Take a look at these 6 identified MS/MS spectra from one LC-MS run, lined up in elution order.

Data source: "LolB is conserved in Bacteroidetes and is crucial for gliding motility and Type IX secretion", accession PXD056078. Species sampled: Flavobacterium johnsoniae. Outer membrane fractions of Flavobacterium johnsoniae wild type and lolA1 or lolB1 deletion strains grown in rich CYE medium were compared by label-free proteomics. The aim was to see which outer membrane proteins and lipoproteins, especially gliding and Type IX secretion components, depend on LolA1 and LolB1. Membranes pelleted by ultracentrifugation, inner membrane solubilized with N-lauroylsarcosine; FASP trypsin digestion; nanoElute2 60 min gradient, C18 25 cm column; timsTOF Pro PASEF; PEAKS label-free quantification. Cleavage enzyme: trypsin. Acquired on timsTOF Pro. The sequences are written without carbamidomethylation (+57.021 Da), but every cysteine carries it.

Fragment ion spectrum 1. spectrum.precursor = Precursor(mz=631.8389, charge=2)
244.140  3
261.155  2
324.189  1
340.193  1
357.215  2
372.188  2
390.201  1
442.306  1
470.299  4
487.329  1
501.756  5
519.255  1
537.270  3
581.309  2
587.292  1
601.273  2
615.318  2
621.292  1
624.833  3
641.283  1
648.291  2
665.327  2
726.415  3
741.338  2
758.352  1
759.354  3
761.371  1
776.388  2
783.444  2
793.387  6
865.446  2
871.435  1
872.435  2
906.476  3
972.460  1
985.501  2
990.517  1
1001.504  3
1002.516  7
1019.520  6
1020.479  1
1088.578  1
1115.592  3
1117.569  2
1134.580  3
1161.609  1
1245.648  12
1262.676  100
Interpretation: KDLLQQFENK
Confidence: confident, 99%
Molecular formula: C56H91N15O18
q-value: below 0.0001
Precursor neutral mass: 1261.663 Da
Ions assigned: 261.155 y2+ | 390.201 y3+ | 537.270 y4+ | 665.327 y5+ | 793.387 y6+ | 906.476 y7+ | 1134.580 y9+ | 357.215 b3+ | 470.299 b4+ | 726.415 b6+ | 1002.516 b8+ | 372.188 y3-H2O+ | 519.255 y4-H2O+ | 648.291 y5-NH3+ | 1117.569 y9-NH3+ | 340.193 b3-NH3+ | 985.501 b8-NH3+ | 442.306 a4+ | 1262.676 precursor+

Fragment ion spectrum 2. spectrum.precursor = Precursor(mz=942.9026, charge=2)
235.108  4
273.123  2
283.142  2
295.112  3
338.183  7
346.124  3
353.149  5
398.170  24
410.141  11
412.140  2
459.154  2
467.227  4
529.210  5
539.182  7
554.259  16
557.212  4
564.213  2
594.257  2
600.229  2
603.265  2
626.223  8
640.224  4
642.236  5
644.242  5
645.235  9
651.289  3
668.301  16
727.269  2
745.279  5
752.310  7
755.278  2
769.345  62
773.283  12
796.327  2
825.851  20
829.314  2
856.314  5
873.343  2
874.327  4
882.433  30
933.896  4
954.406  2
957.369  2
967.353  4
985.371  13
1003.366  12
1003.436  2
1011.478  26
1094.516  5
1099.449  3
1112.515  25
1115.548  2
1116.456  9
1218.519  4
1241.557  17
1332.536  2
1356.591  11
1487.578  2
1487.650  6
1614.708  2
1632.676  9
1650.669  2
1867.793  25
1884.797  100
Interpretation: SFYMDETEITNSEYR
Confidence: confident, 99%
Molecular formula: C81H117N19O31S
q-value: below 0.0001
Species: Flavobacterium johnsoniae
Precursor neutral mass: 1883.791 Da
Ions assigned: 338.183 y2+ | 467.227 y3+ | 554.259 y4+ | 668.301 y5+ | 769.345 y6+ | 882.433 y7+ | 1011.478 y8+ | 1112.515 y9+ | 1241.557 y10+ | 1356.591 y11+ | 1487.650 y12+ | 1650.669 y13+ | 825.851 y13++ | 235.108 b2+ | 398.170 b3+ | 529.210 b4+ | 644.242 b5+ | 773.283 b6+ | 874.327 b7+ | 1003.366 b8+ | 1116.456 b9+ | 752.310 y6-NH3+ | 1094.516 y9-H2O+ | 1632.676 y13-H2O+ | 626.223 b5-H2O+ | 755.278 b6-H2O+ | 856.314 b7-H2O+ | 985.371 b8-H2O+ | 933.896 precursor-H2O++ | 1884.797 precursor+ | 295.112 int(YM) | 346.124 int(DET) | 410.141 int(YMD) | 539.182 int(YMDE)

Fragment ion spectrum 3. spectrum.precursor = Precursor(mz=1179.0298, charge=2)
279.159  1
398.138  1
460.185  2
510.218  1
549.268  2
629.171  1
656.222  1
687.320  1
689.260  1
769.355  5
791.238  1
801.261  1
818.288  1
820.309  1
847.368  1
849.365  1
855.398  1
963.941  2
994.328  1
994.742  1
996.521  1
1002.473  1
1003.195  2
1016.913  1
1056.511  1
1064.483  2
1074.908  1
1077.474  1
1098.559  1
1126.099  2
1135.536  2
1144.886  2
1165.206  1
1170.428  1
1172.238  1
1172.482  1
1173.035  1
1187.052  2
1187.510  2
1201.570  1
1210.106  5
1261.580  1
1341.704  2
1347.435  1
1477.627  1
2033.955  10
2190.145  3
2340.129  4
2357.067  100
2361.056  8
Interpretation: MDNVNDEISDQTLLGYCIEK
Confidence: fairly confident, 90%
Molecular formula: C98H157N25O38S2
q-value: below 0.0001
Species: Flavobacterium johnsoniae
Precursor neutral mass: 2356.045 Da
Ions assigned: 549.268 y4+ | 769.355 y6+ | 460.185 b4+ | 689.260 b6+ | 818.288 b7+ | 801.261 b7-NH3+ | 2357.067 precursor+

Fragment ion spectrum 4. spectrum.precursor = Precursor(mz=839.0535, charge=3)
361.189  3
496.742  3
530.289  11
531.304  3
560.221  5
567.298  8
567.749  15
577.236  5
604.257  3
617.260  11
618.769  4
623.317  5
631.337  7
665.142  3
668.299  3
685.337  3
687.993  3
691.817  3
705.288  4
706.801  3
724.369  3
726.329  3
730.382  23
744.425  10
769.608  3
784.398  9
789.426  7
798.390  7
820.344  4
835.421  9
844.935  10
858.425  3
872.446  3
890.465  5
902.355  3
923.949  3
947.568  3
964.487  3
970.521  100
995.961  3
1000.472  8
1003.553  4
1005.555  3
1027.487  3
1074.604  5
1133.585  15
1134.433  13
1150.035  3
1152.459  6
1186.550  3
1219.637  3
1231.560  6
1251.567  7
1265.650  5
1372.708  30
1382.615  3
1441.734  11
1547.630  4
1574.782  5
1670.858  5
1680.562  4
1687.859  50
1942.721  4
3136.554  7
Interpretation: MSLNQMDMNSVMYPEITGPQTK
Confidence: fairly confident, 90%
Molecular formula: C105H171N27O36S4
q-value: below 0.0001
Species: Flavobacterium johnsoniae
Precursor neutral mass: 2514.139 Da
Ions assigned: 530.289 y5+ | 631.337 y6+ | 744.425 y7+ | 970.521 y9+ | 1133.585 y10+ | 567.298 y10++ | 820.344 b7+ | 1152.459 b10+ | 1134.433 b10-H2O+

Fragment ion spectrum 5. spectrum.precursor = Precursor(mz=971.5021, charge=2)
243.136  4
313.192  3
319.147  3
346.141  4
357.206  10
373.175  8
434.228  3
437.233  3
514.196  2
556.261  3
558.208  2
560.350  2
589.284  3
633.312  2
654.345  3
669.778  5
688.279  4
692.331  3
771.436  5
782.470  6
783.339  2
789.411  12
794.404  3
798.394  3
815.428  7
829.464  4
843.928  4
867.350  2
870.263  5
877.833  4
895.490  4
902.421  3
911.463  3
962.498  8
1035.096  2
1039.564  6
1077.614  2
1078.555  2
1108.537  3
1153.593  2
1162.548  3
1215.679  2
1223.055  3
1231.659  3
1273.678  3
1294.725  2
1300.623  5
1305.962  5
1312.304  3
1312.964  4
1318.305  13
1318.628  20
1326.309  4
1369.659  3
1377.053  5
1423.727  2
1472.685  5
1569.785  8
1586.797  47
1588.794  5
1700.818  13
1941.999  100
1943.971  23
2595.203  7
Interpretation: IELPESIEELQLNSAEK
Confidence: fairly confident, 90%
Molecular formula: C84H140N20O32
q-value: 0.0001
Species: Flavobacterium johnsoniae
Precursor neutral mass: 1940.990 Da
Ions assigned: 434.228 y4+ | 789.411 y7+ | 1273.678 y11+ | 1586.797 y14+ | 243.136 b2+ | 911.463 b8+ | 1153.593 b10+ | 1472.685 y13-NH3+ | 1569.785 y14-NH3+ | 962.498 precursor-H2O++ | 1941.999 precursor+ | 556.261 int(PESIE)

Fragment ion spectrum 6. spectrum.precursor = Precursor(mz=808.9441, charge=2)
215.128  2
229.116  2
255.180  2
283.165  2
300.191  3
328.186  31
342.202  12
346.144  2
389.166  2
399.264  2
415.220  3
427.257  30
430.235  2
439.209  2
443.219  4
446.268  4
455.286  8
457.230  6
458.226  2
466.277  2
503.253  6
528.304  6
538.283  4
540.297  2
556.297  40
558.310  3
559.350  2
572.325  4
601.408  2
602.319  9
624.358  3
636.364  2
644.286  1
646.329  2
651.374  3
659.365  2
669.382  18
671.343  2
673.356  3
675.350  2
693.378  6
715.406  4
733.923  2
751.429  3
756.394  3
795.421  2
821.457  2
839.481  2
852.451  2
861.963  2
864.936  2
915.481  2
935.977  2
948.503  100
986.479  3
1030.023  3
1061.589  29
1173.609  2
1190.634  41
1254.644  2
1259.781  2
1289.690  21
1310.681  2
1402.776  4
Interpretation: DVIVELPYEIVAEK
Confidence: confident, 99%
Molecular formula: C75H121N15O24
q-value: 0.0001
Species: Flavobacterium johnsoniae
Precursor neutral mass: 1615.874 Da
Ions assigned: 446.268 y4+ | 559.350 y5+ | 948.503 y8+ | 1061.589 y9+ | 1190.634 y10+ | 1289.690 y11+ | 1402.776 y12+ | 751.429 y13++ | 328.186 b3+ | 427.257 b4+ | 556.297 b5+ | 669.382 b6+ | 1173.609 y10-NH3+ | 693.378 y12-NH3++ | 538.283 b5-H2O+ | 651.374 b6-H2O+ | 300.191 a3+ | 528.304 a5+ | 229.116 int(VE) | 342.202 int(IVE) | 455.286 int(IVEL) | 503.253 int(ELPY) | 602.319 int(PYEIV) | 673.356 int(PYEIVA)